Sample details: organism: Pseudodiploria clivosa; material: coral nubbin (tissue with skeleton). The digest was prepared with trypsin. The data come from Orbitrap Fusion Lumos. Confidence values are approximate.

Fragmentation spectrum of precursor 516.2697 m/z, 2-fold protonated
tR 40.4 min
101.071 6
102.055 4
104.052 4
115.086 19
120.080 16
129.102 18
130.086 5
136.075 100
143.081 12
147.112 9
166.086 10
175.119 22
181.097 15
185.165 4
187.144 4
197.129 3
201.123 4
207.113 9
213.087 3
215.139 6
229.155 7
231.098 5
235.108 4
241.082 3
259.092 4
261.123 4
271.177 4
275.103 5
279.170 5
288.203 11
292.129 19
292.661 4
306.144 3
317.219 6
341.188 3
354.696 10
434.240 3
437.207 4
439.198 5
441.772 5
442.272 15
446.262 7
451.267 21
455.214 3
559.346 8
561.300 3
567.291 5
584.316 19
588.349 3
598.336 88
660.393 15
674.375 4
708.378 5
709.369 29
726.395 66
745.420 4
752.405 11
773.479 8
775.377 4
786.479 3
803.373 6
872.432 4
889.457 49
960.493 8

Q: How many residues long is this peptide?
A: Number of residues: 8.

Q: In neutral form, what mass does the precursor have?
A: (m/z − 1.00728) × 2 = 1030.525 Da.

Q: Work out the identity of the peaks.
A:
175.119 y1
288.203 y2
451.267 y3
598.336 y4
726.395 y5
889.457 y6
960.493 y7
143.081 b2
306.144 b3
271.177 y2-NH3
434.240 y3-NH3
709.369 y5-NH3
872.432 y6-NH3
115.086 a2
207.113 int(AY-CO)
235.108 int(AY)
292.129 int(YQ)
439.198 int(YQF)
101.071 immonium Q
120.080 immonium F
136.075 immonium Y

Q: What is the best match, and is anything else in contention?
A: AAYQFYIR (confidence 99%)

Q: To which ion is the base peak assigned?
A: The peak at m/z 136.075 belongs to immonium Y, i.e. the immonium ion of tyrosine.

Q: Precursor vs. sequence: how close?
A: By calculation the m/z is 516.2691, which means an error of +1.2 ppm.

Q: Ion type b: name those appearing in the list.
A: b2 and b3.